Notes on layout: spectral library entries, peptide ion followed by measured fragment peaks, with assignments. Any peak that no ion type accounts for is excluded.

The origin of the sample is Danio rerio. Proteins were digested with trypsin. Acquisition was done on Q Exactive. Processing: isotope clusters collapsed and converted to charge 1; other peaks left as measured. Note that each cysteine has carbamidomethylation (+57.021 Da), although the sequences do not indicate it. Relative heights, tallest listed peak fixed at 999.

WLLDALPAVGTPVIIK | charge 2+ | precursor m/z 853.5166
129.102 | 12 "y1-H2O+"
141.102 | 22 "int(PA-CO)"
147.113 | 15 "y1+"
159.091 | 148 "imm(W)"
169.097 | 40 "int(PA)"
169.134 | 23 "int(PV-CO)"
197.128 | 38 "int(PV)"
199.180 | 12 "int(LL-CO)"
227.176 | 20 "int(LL)"
229.118 | 40 "int(LD)"
260.196 | 36 "y2+"
268.165 | 24 "int(PAV)"
272.176 | 328 "a2+"
300.166 | 229 "b2+"
310.211 | 42 "int(PVI)"
342.202 | 32 "int(LLD)"
355.198 | 11 "int(VGTP)"
373.280 | 25 "y3+"
413.240 | 117 "int(LLDA)"
423.297 | 12 "int(PVII)"
426.232 | 58 "int(PAVGT)"
497.817 | 20 "y10++"
528.280 | 25 "b4+"
569.403 | 231 "y5+"
571.325 | 64 "a5+"
599.317 | 148 "b5+"
670.448 | 25 "y6+"
684.404 | 30 "a6+"
712.402 | 42 "b6+"
727.469 | 103 "y7+"
826.537 | 37 "y8+"
994.628 | 999 "y10+"
1107.706 | 55 "y11+"
1178.745 | 28 "y12+"
1406.852 | 37 "y14+"
Assignment confidence: very strong, 99%